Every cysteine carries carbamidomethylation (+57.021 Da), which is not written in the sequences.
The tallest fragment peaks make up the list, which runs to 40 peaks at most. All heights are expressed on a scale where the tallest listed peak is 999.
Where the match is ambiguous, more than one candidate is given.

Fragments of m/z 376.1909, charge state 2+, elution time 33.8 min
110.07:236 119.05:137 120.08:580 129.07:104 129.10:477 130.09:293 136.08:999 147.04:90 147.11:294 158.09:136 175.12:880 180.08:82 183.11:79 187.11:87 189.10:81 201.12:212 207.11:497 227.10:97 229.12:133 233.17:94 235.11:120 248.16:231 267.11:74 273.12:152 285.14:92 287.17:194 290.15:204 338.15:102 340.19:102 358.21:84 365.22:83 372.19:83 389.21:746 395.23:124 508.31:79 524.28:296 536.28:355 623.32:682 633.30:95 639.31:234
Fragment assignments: {"imm(F)": 120.08, "b2": 129.07, "y1-NH3": 158.09, "y1": 175.12, "int SF-CO": 207.11, "int SF": 235.11, "y2-NH3": 273.12, "y2": 290.15, "y3-NH3": 372.19, "y3": 389.21, "y4": 536.28, "y5": 623.32}
Best hit: GASFVDR - 99%
PTMs: none; Molecular formula: C32H50N10O11; Error: +1.6 ppm; Intensity explained: 47%; Protein match: Uncharacterized protein Rv1260 (Rv1260, P9WM51); Protein positions: 71-77; Measured neutral mass: 750.367 Da; Residues whose order the peaks leave open: G1-A2

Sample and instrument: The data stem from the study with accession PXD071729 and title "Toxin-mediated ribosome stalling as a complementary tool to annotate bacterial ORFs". Taxon: Mycobacterium tuberculosis H37Rv. Cultures induced with anhydrotetracycline 36 h, labelled with azidohomoalanine 12 h; newly synthesized proteins captured on alkyne click-chemistry resin, on-column trypsin digestion; label-free LC-MS/MS on Orbitrap Eclipse. The enzyme used for digestion was trypsin. Mass spectrometer: Orbitrap Eclipse.